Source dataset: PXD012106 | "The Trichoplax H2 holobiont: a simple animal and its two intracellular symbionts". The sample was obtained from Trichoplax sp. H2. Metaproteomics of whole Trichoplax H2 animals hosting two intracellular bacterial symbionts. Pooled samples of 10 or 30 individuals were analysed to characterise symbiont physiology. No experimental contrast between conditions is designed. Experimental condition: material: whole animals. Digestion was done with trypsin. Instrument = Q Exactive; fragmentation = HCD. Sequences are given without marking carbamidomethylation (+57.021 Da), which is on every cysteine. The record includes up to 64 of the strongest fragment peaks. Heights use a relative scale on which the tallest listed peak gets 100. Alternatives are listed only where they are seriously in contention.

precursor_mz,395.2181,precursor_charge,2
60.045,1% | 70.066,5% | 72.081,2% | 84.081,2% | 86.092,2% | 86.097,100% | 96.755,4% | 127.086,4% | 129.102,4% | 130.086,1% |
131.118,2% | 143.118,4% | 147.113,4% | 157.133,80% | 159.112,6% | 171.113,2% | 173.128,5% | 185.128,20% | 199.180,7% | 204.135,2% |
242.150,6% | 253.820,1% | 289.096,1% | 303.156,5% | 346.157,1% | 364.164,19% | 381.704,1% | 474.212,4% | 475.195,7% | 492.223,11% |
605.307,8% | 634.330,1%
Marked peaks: 147.113 is y1 +K, 204.135 is y2 +G, 364.164 is y3 +C, 492.223 is y4 +Q, 605.307 is y5 +I, 303.156 is y5++, 185.128 is b2 +AL, 129.102 is y1-H2O, 130.086 is y1-NH3, 474.212 is y4-H2O, 475.195 is y4-NH3, 157.133 is a2, 242.150 is int(IQ), 289.096 is int(QC), 84.081 is imm K-NH3, 86.097 is imm L/I
Proposed peptides:
#1 ALIQCGK | secure
Molecular formula: C33H60N10O10S
Calculated monoisotopic mass: 788.4215 Da
Matched intensity: 85%
Cleavages seen: 5 of 6
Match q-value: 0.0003
Residues whose order the peaks leave open: A1-L2